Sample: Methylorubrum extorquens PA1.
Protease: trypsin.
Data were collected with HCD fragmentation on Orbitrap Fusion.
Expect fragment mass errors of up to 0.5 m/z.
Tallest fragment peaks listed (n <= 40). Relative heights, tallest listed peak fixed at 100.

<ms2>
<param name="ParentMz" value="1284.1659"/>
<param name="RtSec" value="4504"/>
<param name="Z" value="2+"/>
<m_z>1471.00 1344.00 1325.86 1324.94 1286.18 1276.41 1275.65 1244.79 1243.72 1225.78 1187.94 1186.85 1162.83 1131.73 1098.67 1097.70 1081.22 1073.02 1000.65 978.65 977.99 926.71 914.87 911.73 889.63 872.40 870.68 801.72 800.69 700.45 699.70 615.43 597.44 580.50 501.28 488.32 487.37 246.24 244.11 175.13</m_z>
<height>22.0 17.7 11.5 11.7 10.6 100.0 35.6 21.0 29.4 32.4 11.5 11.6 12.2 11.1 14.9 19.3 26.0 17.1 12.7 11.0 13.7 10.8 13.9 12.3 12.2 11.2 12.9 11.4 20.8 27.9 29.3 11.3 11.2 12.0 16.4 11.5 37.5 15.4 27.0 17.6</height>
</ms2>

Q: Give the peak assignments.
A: y1 +R (175.13), y2 +A (246.24), y4 +QI (487.37), y6 +PD (699.70), y7 +T (800.69), y9 +SL (1000.65), y10 +W (1186.85), y11 +G (1243.72), y14 +GAV (1471.00), y18(2+) (977.99), y21(2+) +EQL (1162.83), b2 +NE (244.11), b4 +EQ (501.28), b7 +LKQ (870.68), b9 +NL (1097.70), b11 +GA (1225.78), b5-17 (597.44), b12 or y12-18 (1324.94), prec-18(2+) (1275.65), y4 M+1 (488.32), y7 M+1 (801.72), b9 M+1 (1098.67), y11 M+1 (1244.79)

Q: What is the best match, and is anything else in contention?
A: NEEQLKQNLGAVGWSLTPDQIAR
Match probability: 99%